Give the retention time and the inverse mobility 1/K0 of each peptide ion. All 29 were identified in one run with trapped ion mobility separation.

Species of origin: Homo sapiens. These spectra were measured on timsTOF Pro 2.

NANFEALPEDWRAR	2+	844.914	29.0	1.061
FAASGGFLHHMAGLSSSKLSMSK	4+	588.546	29.1	0.870
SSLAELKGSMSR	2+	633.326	15.2	0.946
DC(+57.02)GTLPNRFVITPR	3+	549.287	29.3	0.860
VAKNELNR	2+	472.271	7.4	0.831
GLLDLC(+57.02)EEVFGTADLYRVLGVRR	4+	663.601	51.8	0.909
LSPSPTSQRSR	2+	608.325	7.8	0.917
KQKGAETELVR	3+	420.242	7.8	0.775
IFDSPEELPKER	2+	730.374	21.4	1.013
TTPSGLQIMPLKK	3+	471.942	25.6	0.809
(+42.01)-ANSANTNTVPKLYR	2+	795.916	21.7	1.050
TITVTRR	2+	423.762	7.9	0.794
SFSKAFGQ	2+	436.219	14.3	0.778
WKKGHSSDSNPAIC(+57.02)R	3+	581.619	7.7	0.839
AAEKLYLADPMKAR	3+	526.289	20.0	0.820
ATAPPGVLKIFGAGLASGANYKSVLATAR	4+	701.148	45.3	0.953
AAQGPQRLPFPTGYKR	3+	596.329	19.2	0.871
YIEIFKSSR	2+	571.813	20.0	0.902
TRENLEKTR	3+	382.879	7.1	0.742
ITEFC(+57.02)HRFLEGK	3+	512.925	19.3	0.793
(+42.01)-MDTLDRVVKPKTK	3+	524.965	23.4	0.855
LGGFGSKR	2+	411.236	8.2	0.791
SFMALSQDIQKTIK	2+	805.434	34.8	1.105
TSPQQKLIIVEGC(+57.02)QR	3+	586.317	19.3	0.854
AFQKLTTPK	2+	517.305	10.9	0.867
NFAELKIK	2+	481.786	18.6	0.851
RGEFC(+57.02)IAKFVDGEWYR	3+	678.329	40.2	0.908
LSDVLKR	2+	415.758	10.3	0.768
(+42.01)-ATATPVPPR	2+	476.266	19.1	0.848